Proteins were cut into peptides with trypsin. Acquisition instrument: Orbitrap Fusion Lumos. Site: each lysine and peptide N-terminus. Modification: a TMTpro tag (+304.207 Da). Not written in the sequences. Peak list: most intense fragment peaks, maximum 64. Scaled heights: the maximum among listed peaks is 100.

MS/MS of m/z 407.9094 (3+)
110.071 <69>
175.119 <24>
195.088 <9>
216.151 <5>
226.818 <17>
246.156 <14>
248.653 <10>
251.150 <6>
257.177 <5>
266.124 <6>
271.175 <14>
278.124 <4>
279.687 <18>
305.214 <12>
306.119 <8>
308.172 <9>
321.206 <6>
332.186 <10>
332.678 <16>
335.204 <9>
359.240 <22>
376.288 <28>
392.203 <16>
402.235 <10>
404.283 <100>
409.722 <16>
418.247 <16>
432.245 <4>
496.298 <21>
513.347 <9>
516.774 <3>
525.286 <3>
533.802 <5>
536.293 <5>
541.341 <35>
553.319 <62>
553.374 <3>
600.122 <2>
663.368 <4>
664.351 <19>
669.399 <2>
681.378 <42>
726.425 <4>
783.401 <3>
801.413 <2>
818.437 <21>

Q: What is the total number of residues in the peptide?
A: A total of 8 residues.

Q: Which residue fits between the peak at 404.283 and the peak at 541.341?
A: Delta = 137.058; match: histidine (H) (residue mass 137.059).

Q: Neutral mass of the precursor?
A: 1220.706 Da; that is (m/z − 1.00728) times 3.

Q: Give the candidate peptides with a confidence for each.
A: {"VHQGHLAR": "very high"}

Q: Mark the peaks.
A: immonium H = 110.071, y1 = 175.119, internal-GH = 195.088, y2 = 246.156, y4++ = 248.653, internal-HL = 251.150, internal-HQ = 266.124, b2++ = 271.175, whole tag = 305.214, internal-GHL = 308.172, y6-NH3++ = 332.678, b3++ = 335.204, y3 = 359.240, a1 = 376.288, precursor-NH3+++ = 402.235, b1 = 404.283, y7++ = 409.722, b5++ = 432.245, y4 = 496.298, a2 = 513.347, y5-NH3 = 536.293, b2 = 541.341, y5 = 553.319, y6-NH3 = 664.351, b3 = 669.399, y6 = 681.378, b4 = 726.425, y7-NH3 = 801.413, y7 = 818.437

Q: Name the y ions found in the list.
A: y1, y2, y3, y4, y5, y6 and y7.

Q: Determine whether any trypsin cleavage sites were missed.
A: Zero missed sites.